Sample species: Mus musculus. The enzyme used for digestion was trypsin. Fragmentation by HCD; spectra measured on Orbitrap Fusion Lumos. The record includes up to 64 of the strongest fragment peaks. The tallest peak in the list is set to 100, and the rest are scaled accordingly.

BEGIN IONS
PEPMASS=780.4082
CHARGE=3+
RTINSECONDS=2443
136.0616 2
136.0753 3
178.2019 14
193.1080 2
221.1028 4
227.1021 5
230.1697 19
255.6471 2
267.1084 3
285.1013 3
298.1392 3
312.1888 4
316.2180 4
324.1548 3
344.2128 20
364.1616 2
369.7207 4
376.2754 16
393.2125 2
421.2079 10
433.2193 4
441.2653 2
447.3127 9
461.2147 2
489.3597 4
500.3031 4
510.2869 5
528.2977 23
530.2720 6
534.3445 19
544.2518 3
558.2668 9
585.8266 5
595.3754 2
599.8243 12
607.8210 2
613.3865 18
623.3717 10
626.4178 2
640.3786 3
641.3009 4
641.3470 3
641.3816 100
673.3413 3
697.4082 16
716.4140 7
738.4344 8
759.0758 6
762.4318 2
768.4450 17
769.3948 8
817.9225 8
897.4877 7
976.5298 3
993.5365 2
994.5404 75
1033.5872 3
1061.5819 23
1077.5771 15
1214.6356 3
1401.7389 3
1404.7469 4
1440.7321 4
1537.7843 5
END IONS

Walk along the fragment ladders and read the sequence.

Precursor m/z 780.4082 at 3+ works out to 2338.203 Da neutral mass.

y ladder, read from the C-terminal end, beginning with water plus a proton (19.018):
y1 376.2754: +357.2576 = K(+229.16)
y2 447.3127: +71.0373 = A
y3 534.3445: +87.0318 = S
y4 697.4082: +163.0637 = Y
y5 768.4450: +71.0368 = A
y6 897.4877: +129.0427 = E
y7 994.5404: +97.0527 = P
How far from the last y ion to MH+? 1344.67 = residues left unassigned

b ions: N-terminus first, starting mass one proton (1.007):
b1 344.2128: +343.2055 = N with the terminal +229.16
b2 441.2653: +97.0525 = P
b3 528.2977: +87.0324 = S
b4 641.3816: +113.0839 = L/I
b5 738.4344: +97.0528 = P
b 1061.5819: +323.1475 = a mass that would fit H + W

Joining the ladders at b 1061.5819 and y 994.5404: 284.10 = a mass that would fit H + M(+15.99)

Putting the steps together: (tmt)-NPSLP{323.1475}{284.10}PEAYSAK(tmt). This is not a full sequence. Each L may be isoleucine.

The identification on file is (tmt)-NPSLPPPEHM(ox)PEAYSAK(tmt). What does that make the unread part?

323.1475: PPE, 323.148 by calculation
284.10: HM(ox), 284.094 by calculation
Calculated mass 2338.203 Da; observed 2338.203 Da.

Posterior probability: 0.98
Assigned peaks: 136.08 imm. Y, 227.10 int(PE), 230.17 cleaved tag, 267.11 int(EH), 285.10 int(HM(ox)), 298.14 int(PEA), 316.22 a1, 324.15 int(PPE), 344.21 b1, 364.16 int(PEH), 376.28 y1, 421.21 int(PPPE), 441.27 b2, 447.31 y2, 461.21 int(PPEH), 500.30 a3, 510.29 b3-H2O, 528.30 b3, 534.34 y3, 558.27 int(PPPEH), 599.82 b9^2+, 613.39 a4, 623.37 b4-H2O, 641.38 b4, 673.34 b10^2+, 697.41 y4, 738.43 b5, 759.08 precursor-CH4SO^3+, 768.45 y5, 897.49 y6, 976.53 y7-H2O, 994.54 y7, 1033.59 a8, 1061.58 b8, 1077.58 y8-CH4SO, 1214.64 y9-CH4SO, 1440.73 y11-CH4SO, 1537.78 y12-CH4SO